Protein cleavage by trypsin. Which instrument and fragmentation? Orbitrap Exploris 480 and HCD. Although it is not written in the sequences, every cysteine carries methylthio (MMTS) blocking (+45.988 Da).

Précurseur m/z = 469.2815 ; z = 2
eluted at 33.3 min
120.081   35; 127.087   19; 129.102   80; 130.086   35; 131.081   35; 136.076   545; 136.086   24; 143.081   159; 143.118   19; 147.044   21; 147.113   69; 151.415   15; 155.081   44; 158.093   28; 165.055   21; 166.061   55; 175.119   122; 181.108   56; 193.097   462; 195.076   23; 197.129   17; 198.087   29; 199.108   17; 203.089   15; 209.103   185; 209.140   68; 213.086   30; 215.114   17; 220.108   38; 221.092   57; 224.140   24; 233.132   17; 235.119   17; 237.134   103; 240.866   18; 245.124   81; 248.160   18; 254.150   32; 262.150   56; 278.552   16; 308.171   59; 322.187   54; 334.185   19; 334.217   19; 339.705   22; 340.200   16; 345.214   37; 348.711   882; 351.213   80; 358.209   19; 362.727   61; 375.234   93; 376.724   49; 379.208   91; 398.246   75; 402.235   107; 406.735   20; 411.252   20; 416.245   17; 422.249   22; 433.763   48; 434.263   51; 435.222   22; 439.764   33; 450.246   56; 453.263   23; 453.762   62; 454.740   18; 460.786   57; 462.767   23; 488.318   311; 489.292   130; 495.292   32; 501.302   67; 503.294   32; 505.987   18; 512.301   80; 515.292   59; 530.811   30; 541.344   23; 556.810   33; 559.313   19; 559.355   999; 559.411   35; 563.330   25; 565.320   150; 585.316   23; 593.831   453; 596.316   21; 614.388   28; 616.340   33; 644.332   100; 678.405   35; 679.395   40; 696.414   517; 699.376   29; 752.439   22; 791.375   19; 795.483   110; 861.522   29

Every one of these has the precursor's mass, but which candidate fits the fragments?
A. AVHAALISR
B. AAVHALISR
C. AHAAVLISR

AAVHALISR, labeled B. Matched b and y ion counts: 10 for A, 14 for B and 8 for C.

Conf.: confident
Fragment assignments:
143.081 → b2
158.093 → y1-17
175.119 → y1
181.108 → int. HA-28
209.103 → int. HA
209.140 → int. VH-28
224.140 → b3-18
237.134 → int. VH
245.124 → y2-17
262.150 → y2
308.171 → int. AVH
322.187 → int. HAL
339.705 → y6-18^2+
340.200 → y6-17^2+
348.711 → y6^2+
351.213 → a4
358.209 → y3-17
375.234 → y3
379.208 → b4
398.246 → y7^2+
422.249 → a5
433.763 → y8^2+
434.263 → y8^2+ isotope
450.246 → b5
488.318 → y4
541.344 → y5-18
559.355 → y5
563.330 → b6
678.405 → y6-18
696.414 → y6
795.483 → y7
Probably mixed in: RVTTGEM[Oxidation]IVGPTK, 3+, precursor 468.92. Ions: y1 147.113, y2 248.160, y3 345.214, y4 402.235, y5 501.302, b5 515.292, y6 614.388, b6 644.332, b7 791.375